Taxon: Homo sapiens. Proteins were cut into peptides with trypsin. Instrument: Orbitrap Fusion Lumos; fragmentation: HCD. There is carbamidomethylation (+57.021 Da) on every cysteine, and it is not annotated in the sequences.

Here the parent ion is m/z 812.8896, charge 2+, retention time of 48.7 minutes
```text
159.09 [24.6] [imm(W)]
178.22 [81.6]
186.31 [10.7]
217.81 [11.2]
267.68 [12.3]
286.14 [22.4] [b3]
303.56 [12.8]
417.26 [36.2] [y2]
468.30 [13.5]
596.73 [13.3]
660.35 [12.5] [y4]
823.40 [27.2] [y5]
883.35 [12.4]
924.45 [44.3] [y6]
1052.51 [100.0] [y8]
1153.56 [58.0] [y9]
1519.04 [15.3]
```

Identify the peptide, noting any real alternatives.
VADWTGATYQDK[+114.0429]R (0.99)

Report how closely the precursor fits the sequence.
Calculated m/z: 812.8893; error: +0.3 ppm.

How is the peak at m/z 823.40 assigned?
What appears at m/z 823.40 is y5, namely the last 5 residues (YQDKR), charge 1+.

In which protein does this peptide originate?
Eukaryotic translation initiation factor 3 subunit D (EIF3D, O15371), residues 42 to 54.

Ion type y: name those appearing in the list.
y2, y4, y5, y6, y8 and y9.